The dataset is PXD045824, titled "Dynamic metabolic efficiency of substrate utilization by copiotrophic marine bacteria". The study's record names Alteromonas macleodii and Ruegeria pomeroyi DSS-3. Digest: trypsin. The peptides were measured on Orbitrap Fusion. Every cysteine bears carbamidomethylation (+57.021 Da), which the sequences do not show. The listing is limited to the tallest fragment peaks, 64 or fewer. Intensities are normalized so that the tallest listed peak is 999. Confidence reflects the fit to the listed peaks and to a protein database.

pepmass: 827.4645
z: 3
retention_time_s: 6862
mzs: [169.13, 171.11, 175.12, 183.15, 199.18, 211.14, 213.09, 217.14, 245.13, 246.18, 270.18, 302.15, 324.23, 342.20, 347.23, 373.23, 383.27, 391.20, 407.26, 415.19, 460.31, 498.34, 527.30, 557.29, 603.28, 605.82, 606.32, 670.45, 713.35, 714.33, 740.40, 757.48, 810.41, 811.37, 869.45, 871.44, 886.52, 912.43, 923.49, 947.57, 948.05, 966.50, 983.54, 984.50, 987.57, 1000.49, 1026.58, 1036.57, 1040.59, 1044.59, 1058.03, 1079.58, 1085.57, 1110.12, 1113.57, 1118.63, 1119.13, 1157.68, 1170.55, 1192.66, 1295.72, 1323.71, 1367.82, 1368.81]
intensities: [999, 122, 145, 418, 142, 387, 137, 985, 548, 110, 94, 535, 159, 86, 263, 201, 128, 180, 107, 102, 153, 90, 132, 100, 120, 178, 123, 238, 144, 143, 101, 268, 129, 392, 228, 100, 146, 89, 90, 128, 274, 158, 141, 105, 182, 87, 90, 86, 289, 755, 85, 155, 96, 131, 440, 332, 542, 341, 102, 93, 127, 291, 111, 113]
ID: LMGVADQRIEPIIGTESPLLTVK (99%)
Modifications: none; Monoisotopic mass: 2479.3720 Da; Share of listed intensity explained: 61%; Bonds covered: 15 of 22; Precursor neutral mass: 2479.372 Da
Marked peaks: 217.14: a2, 1044.59: y10, 245.13: b2, 1119.13: y21^2+ isotope, 302.15: b3, 1113.57: b10, 183.15: internal PI-CO, 211.14: internal PI, 1157.68: y11, 1118.63: y21^2+, 1323.71: b12, 1040.59: y19^2+, 757.48: y7, 347.23: y3, 670.45: y6, 987.57: y9, 605.82: b11^2+, 324.23: internal PII, 460.31: y4, 886.52: y8, 527.30: internal QRIE, 1110.12: y21-NH3^2+, 1295.72: a12, 171.11: internal VA, 1368.81: y13 isotope, 1367.82: y13, 246.18: y2, 871.44: b8, 557.29: b10^2+, 1026.58: y10-H2O